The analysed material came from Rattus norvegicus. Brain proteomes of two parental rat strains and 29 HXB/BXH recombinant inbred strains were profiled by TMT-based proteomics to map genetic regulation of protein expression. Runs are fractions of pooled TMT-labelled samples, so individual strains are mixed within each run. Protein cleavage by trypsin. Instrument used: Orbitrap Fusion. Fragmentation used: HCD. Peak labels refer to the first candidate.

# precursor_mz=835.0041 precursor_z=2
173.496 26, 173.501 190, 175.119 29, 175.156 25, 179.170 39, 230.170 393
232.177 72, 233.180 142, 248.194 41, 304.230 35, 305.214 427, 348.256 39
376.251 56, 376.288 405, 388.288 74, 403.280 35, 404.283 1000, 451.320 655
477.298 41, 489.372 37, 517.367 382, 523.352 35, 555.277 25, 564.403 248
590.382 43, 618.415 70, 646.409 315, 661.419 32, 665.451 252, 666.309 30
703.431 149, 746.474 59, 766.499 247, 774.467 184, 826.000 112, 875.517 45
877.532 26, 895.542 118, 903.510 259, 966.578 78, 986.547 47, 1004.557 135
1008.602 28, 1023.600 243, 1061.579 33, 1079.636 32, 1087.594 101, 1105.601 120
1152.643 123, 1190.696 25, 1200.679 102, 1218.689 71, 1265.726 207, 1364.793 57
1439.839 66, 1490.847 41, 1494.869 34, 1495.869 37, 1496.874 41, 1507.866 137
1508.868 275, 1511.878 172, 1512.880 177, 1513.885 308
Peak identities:
y1	451.320
y2	564.403
y3	665.451
y4	766.499
y5	895.542
y6	966.578
y7	1023.600
y8	1152.643
y9	1265.726
b1	404.283
b2	517.367
b3	646.409
b4	703.431
b5	774.467
b6	903.510
b7	1004.557
b8	1105.601
b9	1218.689
y5-H2O	877.532
b7-H2O	986.547
b8-H2O	1087.594
b9-H2O	1200.679
a1	376.288
a2	489.372
a3	618.415
a5	746.474
a6	875.517
a9	1190.696
p-H2O^2	826.000
cleaved tag	305.214
Top candidate: [TMTpro]-VLEGAETTLK[TMTpro] (99%)
Modified residues: a TMTpro tag on the N-terminus and a TMTpro tag on K10
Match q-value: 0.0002
Measured neutral mass: 1667.994 Da
Order taken from the database: none